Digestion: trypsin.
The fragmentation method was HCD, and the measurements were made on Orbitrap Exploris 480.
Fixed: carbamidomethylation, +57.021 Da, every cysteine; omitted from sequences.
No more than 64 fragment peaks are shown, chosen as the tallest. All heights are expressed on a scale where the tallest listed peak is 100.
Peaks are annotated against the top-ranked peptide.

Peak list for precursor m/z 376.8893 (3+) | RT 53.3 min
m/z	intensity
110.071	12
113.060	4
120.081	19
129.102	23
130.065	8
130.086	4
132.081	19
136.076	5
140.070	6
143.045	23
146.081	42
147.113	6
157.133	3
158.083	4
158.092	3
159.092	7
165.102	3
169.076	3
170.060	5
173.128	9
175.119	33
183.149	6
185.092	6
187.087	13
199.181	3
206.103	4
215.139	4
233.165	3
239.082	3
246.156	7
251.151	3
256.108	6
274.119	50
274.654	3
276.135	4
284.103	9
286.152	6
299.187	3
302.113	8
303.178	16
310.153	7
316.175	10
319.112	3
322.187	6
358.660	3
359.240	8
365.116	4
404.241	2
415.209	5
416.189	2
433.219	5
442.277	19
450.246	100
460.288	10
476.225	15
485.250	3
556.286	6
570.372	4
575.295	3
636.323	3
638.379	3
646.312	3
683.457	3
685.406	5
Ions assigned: y1 at 175.119 | y2 at 246.156 | y3 at 359.240 | y4 at 460.288 | y7²⁺ at 404.241 | b3 at 322.187 | b4 at 485.250 | b5 at 556.286 | y1-NH3 at 158.092 | y4-H2O at 442.277 | a2 at 157.133 | imm H at 110.071 | imm Y at 136.076
Match: AIHYALTLAR (prob. 0.99)
Mods: none; Formula: C52H85N15O13; Calculated mass: 1127.6451 Da; Bond coverage: 7 of 9; Order not fixed by the main ion series: A1-H3
Likely co-fragmented peptide: FRGDVEILKPGLR (4+), giving b4 at 476.225 | y5 at 570.372 | b5 at 575.295 | y6 at 683.457